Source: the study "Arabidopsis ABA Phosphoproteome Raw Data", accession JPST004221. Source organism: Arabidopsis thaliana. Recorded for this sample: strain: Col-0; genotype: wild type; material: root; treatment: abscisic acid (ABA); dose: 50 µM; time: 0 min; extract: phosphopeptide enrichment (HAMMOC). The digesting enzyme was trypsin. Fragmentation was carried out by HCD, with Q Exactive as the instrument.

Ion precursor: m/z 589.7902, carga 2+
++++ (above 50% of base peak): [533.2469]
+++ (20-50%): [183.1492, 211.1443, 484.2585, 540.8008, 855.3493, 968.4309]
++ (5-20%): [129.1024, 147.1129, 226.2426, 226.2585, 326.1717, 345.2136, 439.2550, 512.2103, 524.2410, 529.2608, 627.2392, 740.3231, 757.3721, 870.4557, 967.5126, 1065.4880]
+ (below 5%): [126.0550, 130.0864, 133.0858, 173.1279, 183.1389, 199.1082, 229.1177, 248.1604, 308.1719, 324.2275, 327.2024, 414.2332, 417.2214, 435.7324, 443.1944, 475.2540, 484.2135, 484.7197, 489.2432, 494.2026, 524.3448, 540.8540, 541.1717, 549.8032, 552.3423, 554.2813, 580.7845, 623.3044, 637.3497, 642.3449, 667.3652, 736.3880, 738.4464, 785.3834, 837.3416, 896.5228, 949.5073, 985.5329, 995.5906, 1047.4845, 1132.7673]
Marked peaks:
147.1129,y1 +K
248.1604,y2 +T
345.2136,y3 +P
512.2103,y4 +S(+79.97)
627.2392,y5 +D
740.3231,y6 +I
855.3493,y7 +D
968.4309,y8 +L
484.7197,y8++
1065.4880,y9 +P
533.2469,y9++
211.1443,b2 +LP
324.2275,b3 +L
439.2550,b4 +D
552.3423,b5 +I
667.3652,b6 +D
129.1024,y1-H2O
130.0864,y1-NH3
327.2024,y3-H2O
414.2332,y4-H3PO4
494.2026,y4-H2O
529.2608,y5-H3PO4
642.3449,y6-H3PO4
757.3721,y7-H3PO4
837.3416,y7-H2O
870.4557,y8-H3PO4
435.7324,y8-H3PO4++
967.5126,y9-H3PO4
1047.4845,y9-H2O
484.2585,y9-H3PO4++
524.2410,y9-H2O++
736.3880,b7-H3PO4
183.1492,a2
524.3448,a5
540.8008,p-H3PO4++
580.7845,p-H2O++
199.1082,int PT
229.1177,int LD
326.1717,int PLD
554.2813,int PLDID
Peptide: LPLDIDS(+79.97)PTK [99%]
Explained intensity: 90%; Cleavages seen: 9 of 9; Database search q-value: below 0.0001; Precursor neutral mass: 1177.566 Da; Residues whose order the peaks leave open: none